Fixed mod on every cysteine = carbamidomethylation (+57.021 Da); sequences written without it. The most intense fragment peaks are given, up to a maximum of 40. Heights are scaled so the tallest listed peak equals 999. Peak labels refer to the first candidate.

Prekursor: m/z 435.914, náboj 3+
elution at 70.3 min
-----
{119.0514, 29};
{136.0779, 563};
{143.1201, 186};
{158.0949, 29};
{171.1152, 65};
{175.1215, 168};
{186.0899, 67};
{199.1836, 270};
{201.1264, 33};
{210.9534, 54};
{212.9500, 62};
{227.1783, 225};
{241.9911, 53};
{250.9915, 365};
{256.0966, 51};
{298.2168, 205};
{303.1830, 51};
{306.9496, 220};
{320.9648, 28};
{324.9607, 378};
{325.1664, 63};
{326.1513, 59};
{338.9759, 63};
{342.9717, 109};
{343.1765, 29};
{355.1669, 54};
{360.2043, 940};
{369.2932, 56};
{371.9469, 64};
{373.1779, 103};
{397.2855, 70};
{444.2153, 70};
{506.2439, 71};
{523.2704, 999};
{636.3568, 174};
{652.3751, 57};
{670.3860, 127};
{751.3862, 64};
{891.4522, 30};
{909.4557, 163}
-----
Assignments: y1 = 175.1215 | y2 = 303.1830 | y3 = 360.2043 | y4 = 523.2704 | y5 = 636.3568 | y6 = 751.3862 | y8 = 909.4557 | b2 = 227.1783 | b3 = 298.2168 | b4 = 397.2855 | b7 = 670.3860 | y1-NH3 = 158.0949 | y3-NH3 = 343.1765 | y4-NH3 = 506.2439 | y8-H2O = 891.4522 | b7-H2O = 652.3751 | a2 = 199.1836 | a4 = 369.2932 | int AV-CO = 143.1201 | int AV = 171.1152 | int GQ = 186.0899 | int VGTD = 373.1779 | immonium Y = 136.0779
Peptide: LLAVGTDLYGQR 99%
Modifications: none
Elemental formula: C58H96N16O18
Cleavages seen: 9 of 11
Precursor neutral mass: 1304.720 Da
Residues the ladder does not order: G5-T6

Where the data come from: The sample was taken from Homo sapiens. Proteolysis: trypsin. Acquired with HCD fragmentation.